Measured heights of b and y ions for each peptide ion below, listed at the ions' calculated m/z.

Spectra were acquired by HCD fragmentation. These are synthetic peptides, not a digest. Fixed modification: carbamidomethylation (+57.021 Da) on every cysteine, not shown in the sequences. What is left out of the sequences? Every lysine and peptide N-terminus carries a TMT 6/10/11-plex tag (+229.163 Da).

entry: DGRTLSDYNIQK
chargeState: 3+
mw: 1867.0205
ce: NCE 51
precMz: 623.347
ms2:
  - [279.664, 300, "b3^2+"]
  - [330.187, 290, "b4^2+"]
  - [345.197, 579, "b1"]
  - [376.276, 879, "y1"]
  - [386.729, 30, "b5^2+"]
  - [402.219, 210, "b2"]
  - [430.245, 70, "b6^2+"]
  - [487.759, 999, "b7^2+"]
  - [504.334, 430, "y2"]
  - [569.291, 60, "b8^2+"]
  - [617.418, 90, "y3"]
  - [626.312, 110, "b9^2+"]
  - [659.367, 20, "b4"]
  - [731.461, 40, "y4"]
  - [859.484, 30, "b6"]
  - [894.525, 20, "y5"]
  - [974.510, 150, "b7"]
  - [1137.574, 20, "b8"]
  - [1251.617, 30, "b9"]

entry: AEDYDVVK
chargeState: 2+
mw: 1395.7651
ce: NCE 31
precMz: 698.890
ms2:
  - [301.207, 230, "b1"]
  - [376.276, 559, "y1"]
  - [430.250, 230, "b2"]
  - [475.344, 250, "y2"]
  - [545.277, 999, "b3"]
  - [574.413, 749, "y3"]
  - [689.440, 160, "y4"]
  - [708.340, 120, "b4"]
  - [823.367, 939, "b5"]
  - [852.503, 739, "y5"]
  - [922.436, 300, "b6"]
  - [967.530, 210, "y6"]
  - [1021.504, 350, "b7"]
  - [1096.572, 190, "y7"]

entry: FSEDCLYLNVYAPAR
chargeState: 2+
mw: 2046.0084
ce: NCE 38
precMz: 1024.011
ms2:
  - [175.119, 643, "y1"]
  - [246.156, 41, "y2"]
  - [343.209, 616, "y3"]
  - [377.239, 684, "b1"]
  - [414.246, 397, "y4"]
  - [464.271, 342, "b2"]
  - [577.309, 287, "y5"]
  - [593.313, 342, "b3"]
  - [676.378, 192, "y6"]
  - [708.340, 999, "b4"]
  - [790.421, 205, "y7"]
  - [868.371, 520, "b5"]
  - [903.505, 233, "y8"]
  - [981.455, 794, "b6"]
  - [1066.568, 233, "y9"]
  - [1144.518, 506, "b7"]
  - [1179.652, 110, "y10"]
  - [1257.602, 205, "b8"]
  - [1339.683, 506, "y11"]
  - [1371.645, 178, "b9"]
  - [1454.710, 123, "y12"]
  - [1470.714, 68, "b10"]
  - [1583.752, 68, "y13"]
  - [1670.784, 164, "y14"]

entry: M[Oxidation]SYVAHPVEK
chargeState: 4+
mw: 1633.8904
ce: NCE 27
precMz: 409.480
ms2:
  - [336.873, 30, "y7^3+"]
  - [351.223, 629, "y4^2+"]
  - [376.276, 420, "y1"]
  - [391.227, 40, "y8^3+"]
  - [419.753, 220, "y5^2+"]
  - [455.271, 460, "y6^2+"]
  - [464.238, 260, "b2"]
  - [467.736, 60, "b6^2+"]
  - [504.806, 450, "y7^2+"]
  - [505.318, 769, "y2"]
  - [565.797, 20, "b8^2+"]
  - [586.337, 280, "y8^2+"]
  - [604.387, 180, "y3"]
  - [627.301, 50, "b3"]
  - [701.440, 999, "y4"]
  - [797.406, 80, "b5"]

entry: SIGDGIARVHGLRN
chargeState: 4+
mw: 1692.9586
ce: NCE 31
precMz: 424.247
ms2:
  - [133.061, 20, "y1"]
  - [289.162, 20, "y2"]
  - [298.667, 30, "y5^2+"]
  - [317.202, 250, "b1"]
  - [345.877, 30, "y9^3+"]
  - [364.884, 140, "y10^3+"]
  - [402.246, 20, "y3"]
  - [403.227, 50, "y11^3+"]
  - [412.573, 10, "b10^3+"]
  - [426.252, 50, "y7^2+"]
  - [430.286, 290, "b2"]
  - [459.267, 200, "y4"]
  - [461.770, 999, "y8^2+"]
  - [487.308, 360, "b3"]
  - [500.293, 110, "b8^2+"]
  - [518.312, 140, "y9^2+"]
  - [546.823, 450, "y10^2+"]
  - [549.827, 60, "b9^2+"]
  - [596.326, 90, "y5"]
  - [602.335, 250, "b4"]
  - [604.336, 180, "y11^2+"]
  - [632.847, 130, "y12^2+"]
  - [659.356, 290, "b5"]
  - [695.395, 20, "y6"]

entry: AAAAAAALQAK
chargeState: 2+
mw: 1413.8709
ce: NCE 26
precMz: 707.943
ms2:
  - [301.207, 709, "b1"]
  - [372.244, 669, "b2"]
  - [376.276, 899, "y1"]
  - [443.282, 829, "b3"]
  - [447.313, 849, "y2"]
  - [514.319, 969, "b4"]
  - [575.371, 759, "y3"]
  - [585.356, 979, "b5"]
  - [656.393, 889, "b6"]
  - [688.456, 699, "y4"]
  - [727.430, 999, "b7"]
  - [759.493, 789, "y5"]
  - [830.530, 819, "y6"]
  - [840.514, 629, "b8"]
  - [901.567, 739, "y7"]
  - [968.573, 480, "b9"]
  - [972.604, 639, "y8"]
  - [1039.610, 370, "b10"]
  - [1043.641, 509, "y9"]
  - [1114.678, 579, "y10"]

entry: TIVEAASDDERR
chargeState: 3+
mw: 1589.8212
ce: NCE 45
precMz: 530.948
ms2:
  - [175.119, 949, "y1"]
  - [230.635, 549, "y3^2+"]
  - [288.148, 230, "y4^2+"]
  - [331.220, 649, "y2"]
  - [345.662, 30, "y5^2+"]
  - [389.178, 40, "y6^2+"]
  - [424.696, 30, "y7^2+"]
  - [444.302, 999, "b2"]
  - [460.263, 30, "y3"]
  - [524.736, 30, "y9^2+"]
  - [543.370, 659, "b3"]
  - [574.271, 40, "y10^2+"]
  - [575.290, 40, "y4"]
  - [630.811, 30, "y11^2+"]
  - [672.413, 689, "b4"]
  - [708.862, 20, "b11^2+"]
  - [743.450, 190, "b5"]
  - [777.349, 20, "y6"]
  - [814.487, 40, "b6"]
  - [848.386, 10, "y7"]
  - [919.423, 10, "y8"]
  - [1016.546, 20, "b8"]
  - [1048.465, 20, "y9"]

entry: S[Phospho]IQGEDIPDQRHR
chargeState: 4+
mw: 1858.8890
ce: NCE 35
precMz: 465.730
ms2:
  - [175.119, 629, "y1"]
  - [270.144, 20, "y6^3+"]
  - [298.672, 999, "y4^2+"]
  - [312.178, 150, "y2"]
  - [356.186, 60, "y5^2+"]
  - [397.169, 180, "b1"]
  - [404.712, 679, "y6^2+"]
  - [461.254, 619, "y7^2+"]
  - [510.253, 70, "b2"]
  - [518.768, 250, "y8^2+"]
  - [583.289, 40, "y9^2+"]
  - [596.338, 50, "y4"]
  - [611.800, 280, "y10^2+"]
  - [638.311, 60, "b3"]
  - [695.333, 50, "b4"]
  - [711.365, 20, "y5"]
  - [808.417, 40, "y6"]

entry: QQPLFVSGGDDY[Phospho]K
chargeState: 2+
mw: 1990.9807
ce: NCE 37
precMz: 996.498
ms2:
  - [358.229, 849, "b1"]
  - [376.276, 420, "y1"]
  - [486.287, 999, "b2"]
  - [583.340, 80, "b3"]
  - [619.305, 360, "y2"]
  - [696.424, 300, "b4"]
  - [734.332, 240, "y3"]
  - [843.493, 310, "b5"]
  - [906.381, 110, "y5"]
  - [942.561, 170, "b6"]
  - [963.402, 180, "y6"]
  - [1029.593, 70, "b7"]
  - [1050.434, 260, "y7"]
  - [1149.503, 120, "y8"]
  - [1296.571, 80, "y9"]
  - [1373.690, 60, "b11"]
  - [1506.708, 160, "y11"]

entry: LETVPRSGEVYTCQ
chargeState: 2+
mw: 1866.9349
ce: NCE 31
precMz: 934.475
ms2:
  - [147.076, 250, "y1"]
  - [307.107, 879, "y2"]
  - [343.254, 819, "b1"]
  - [408.155, 350, "y3"]
  - [472.297, 819, "b2"]
  - [506.803, 70, "b7^2+"]
  - [535.314, 30, "b8^2+"]
  - [571.218, 160, "y4"]
  - [573.345, 609, "b3"]
  - [599.835, 529, "b9^2+"]
  - [649.369, 220, "b10^2+"]
  - [670.286, 20, "y5"]
  - [672.413, 999, "b4"]
  - [730.901, 340, "b11^2+"]
  - [781.425, 310, "b12^2+"]
  - [861.440, 500, "b13^2+"]
  - [943.383, 30, "y8"]
  - [1099.484, 30, "y9"]
  - [1196.536, 450, "y10"]
  - [1297.731, 100, "b10"]
  - [1396.653, 270, "y12"]
  - [1460.795, 80, "b11"]
  - [1525.695, 220, "y13"]
  - [1561.842, 70, "b12"]

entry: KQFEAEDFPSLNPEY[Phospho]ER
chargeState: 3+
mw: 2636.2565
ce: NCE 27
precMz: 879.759
ms2:
  - [175.119, 60, "y1"]
  - [431.781, 30, "b3^2+"]
  - [496.302, 150, "b4^2+"]
  - [531.821, 60, "b5^2+"]
  - [547.191, 60, "y3"]
  - [592.753, 220, "y9^2+"]
  - [596.342, 160, "b6^2+"]
  - [653.856, 999, "b7^2+"]
  - [666.287, 30, "y10^2+"]
  - [727.390, 809, "b8^2+"]
  - [773.287, 260, "y5"]
  - [775.916, 100, "b9^2+"]
  - [819.432, 110, "b10^2+"]
  - [875.974, 140, "b11^2+"]
  - [887.329, 140, "y6"]
  - [932.996, 360, "b12^2+"]
  - [1000.414, 40, "y7"]
  - [1046.044, 40, "b14^2+"]
  - [1087.446, 90, "y8"]
  - [1184.498, 260, "y9"]
  - [1232.080, 30, "b16^2+"]
  - [1306.704, 40, "b7"]
  - [1331.567, 140, "y10"]
  - [1453.773, 90, "b8"]

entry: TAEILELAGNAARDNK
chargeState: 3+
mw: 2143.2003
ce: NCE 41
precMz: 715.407
ms2:
  - [331.218, 450, "b1"]
  - [376.276, 300, "y1"]
  - [381.227, 20, "y4^2+"]
  - [402.255, 280, "b2"]
  - [416.746, 20, "y5^2+"]
  - [452.264, 60, "y6^2+"]
  - [490.319, 539, "y2"]
  - [509.286, 30, "y7^2+"]
  - [531.298, 999, "b3"]
  - [537.796, 60, "y8^2+"]
  - [573.315, 80, "y9^2+"]
  - [605.346, 270, "y3"]
  - [629.857, 230, "y10^2+"]
  - [644.382, 799, "b4"]
  - [694.378, 90, "y11^2+"]
  - [750.920, 170, "y12^2+"]
  - [757.466, 440, "b5"]
  - [761.447, 30, "y4"]
  - [770.438, 40, "b13^2+"]
  - [807.462, 100, "y13^2+"]
  - [827.952, 100, "b14^2+"]
  - [832.484, 30, "y5"]
  - [871.984, 60, "y14^2+"]
  - [884.973, 30, "b15^2+"]
  - [886.508, 659, "b6"]
  - [907.502, 100, "y15^2+"]
  - [999.592, 110, "b7"]
  - [1070.630, 60, "b8"]
  - [1074.585, 140, "y8"]
  - [1145.622, 120, "y9"]
  - [1241.694, 40, "b10"]
  - [1258.707, 100, "y10"]
  - [1387.749, 80, "y11"]
  - [1500.833, 50, "y12"]